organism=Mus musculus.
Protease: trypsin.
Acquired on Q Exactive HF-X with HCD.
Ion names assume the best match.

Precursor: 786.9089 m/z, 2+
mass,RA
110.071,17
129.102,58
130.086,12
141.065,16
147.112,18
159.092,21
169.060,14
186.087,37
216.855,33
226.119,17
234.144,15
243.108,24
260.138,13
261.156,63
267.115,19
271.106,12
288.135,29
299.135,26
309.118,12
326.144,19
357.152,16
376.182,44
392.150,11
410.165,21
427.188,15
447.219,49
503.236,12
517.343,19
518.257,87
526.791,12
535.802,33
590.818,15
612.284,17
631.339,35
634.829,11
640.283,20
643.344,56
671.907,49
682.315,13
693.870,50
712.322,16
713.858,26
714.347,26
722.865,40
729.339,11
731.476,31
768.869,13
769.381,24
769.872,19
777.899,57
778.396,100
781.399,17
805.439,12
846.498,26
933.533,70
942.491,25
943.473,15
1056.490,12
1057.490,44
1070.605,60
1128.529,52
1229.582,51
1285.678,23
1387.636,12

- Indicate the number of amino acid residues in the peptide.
  It contains 13 residues.

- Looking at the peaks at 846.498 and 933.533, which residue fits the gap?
  The interval measures 87.035 and matches serine (S), residue mass 87.032.

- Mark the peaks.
  * 110.071 = H immonium
* 129.102 = y1-H2O+
* 130.086 = y1-NH3+
* 147.112 = y1+
* 159.092 = W immonium
* 260.138 = a2+
* 288.135 = b2+
* 357.152 = b3-H2O+
* 517.343 = y4+
* 526.791 = y9-H2O++
* 535.802 = y9++
* 590.818 = y10-H2O++
* 612.284 = a5+
* 634.829 = y11-NH3++
* 640.283 = b5+
* 643.344 = y11++
* 693.870 = y12++
* 713.858 = b12++
* 731.476 = y6+
* 777.899 = precursor-H2O++
* 778.396 = precursor-NH3++
* 846.498 = y7+
* 933.533 = y8+
* 1056.490 = b9+
* 1070.605 = y9+
* 1285.678 = y11+

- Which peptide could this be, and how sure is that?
  WTSQHSDTLTLRK, probability 0.99